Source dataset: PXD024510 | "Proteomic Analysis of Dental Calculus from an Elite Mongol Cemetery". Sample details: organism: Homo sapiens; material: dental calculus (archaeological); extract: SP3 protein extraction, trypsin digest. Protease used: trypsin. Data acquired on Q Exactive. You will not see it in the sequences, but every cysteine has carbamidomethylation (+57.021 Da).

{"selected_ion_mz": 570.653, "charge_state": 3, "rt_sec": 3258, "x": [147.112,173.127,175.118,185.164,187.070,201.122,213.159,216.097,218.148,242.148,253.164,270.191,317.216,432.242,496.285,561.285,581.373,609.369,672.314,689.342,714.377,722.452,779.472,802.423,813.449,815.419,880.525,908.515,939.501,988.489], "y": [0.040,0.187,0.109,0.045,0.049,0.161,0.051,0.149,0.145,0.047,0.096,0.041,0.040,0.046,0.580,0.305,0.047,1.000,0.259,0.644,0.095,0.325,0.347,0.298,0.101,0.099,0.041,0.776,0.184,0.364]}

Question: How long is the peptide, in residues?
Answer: Residues: 15.

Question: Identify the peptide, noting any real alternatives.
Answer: LRPEILGEIQEDVAK (99%)

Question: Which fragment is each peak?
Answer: 147.112 is y1 | 175.118 is b3-H2O(2+) | 187.070 is internal GE | 201.122 is y2-NH3 | 218.148 is y2 | 242.148 is internal IQ | 253.164 is b2-NH3 | 270.191 is b2 | 317.216 is y3 | 432.242 is y4 | 496.285 is b4 | 561.285 is y5 | 581.373 is a5 | 609.369 is b5 | 672.314 is y6-NH3 | 689.342 is y6 | 722.452 is b6 | 779.472 is b7 | 802.423 is y7 | 880.525 is a8 | 908.515 is b8 | 988.489 is y9

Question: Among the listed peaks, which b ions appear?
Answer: b2, b4, b5, b6, b7 and b8.

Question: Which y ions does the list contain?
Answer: y1, y2, y3, y4, y5, y6, y7 and y9.

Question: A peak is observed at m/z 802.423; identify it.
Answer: The ion at m/z 802.423 is y7, corresponding to the last 7 residues (IQEDVAK), charge 1+.